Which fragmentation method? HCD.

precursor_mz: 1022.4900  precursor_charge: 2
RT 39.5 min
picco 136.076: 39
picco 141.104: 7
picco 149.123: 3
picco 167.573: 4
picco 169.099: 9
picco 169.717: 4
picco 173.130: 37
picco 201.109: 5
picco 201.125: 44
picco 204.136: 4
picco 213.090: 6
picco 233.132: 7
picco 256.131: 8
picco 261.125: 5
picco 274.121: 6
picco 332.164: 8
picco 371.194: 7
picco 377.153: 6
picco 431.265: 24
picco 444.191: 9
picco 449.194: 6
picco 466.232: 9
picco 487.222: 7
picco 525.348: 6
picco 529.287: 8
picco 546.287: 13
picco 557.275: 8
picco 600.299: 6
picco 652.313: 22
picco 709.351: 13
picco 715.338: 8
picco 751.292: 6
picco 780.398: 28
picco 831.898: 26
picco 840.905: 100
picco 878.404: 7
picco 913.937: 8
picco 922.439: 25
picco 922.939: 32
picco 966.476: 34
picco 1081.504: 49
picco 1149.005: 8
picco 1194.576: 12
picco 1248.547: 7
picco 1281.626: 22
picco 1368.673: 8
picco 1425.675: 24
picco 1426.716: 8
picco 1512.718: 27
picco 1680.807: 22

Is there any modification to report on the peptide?
Negative.

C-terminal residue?
K (lysine).

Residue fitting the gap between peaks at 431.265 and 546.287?
Spacing 115.022 -> aspartate (D), residue mass 115.027.

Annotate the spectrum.
431.265 y4 | 546.287 y5 +D | 709.351 y6 +Y | 780.398 y7 +A | 966.476 y8 +W | 1081.504 y9 +D | 1194.576 y10 +I | 1281.626 y11 +S | 1368.673 y12 +S | 1425.675 y13 +G | 1512.718 y14 +S | 1680.807 y16 +PA | 840.905 y16++ | 922.439 y17++ +Y | 201.125 b2 +TV | 831.898 y16-H2O++ | 913.937 y17-NH3++ | 173.130 a2 | 141.104 int(PA-CO) | 169.099 int(PA) | 233.132 int(YP-CO) | 256.131 int(PAS) | 261.125 int(YP) | 332.164 int(YPA) | 487.222 int(PASGSS) | 136.076 imm(Y) | 922.939 y17++ isotope

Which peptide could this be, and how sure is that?
* TVYPASGSSIDWAYDNGIK - 99%

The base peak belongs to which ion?
That's y16++ at m/z 840.905, in other words the last 16 residues (PASGSSIDWAYDNGIK), charge 2+.

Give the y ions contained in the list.
y4, y5, y6, y7, y8, y9, y10, y11, y12, y13, y14, y16 and y17.

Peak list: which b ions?
b2.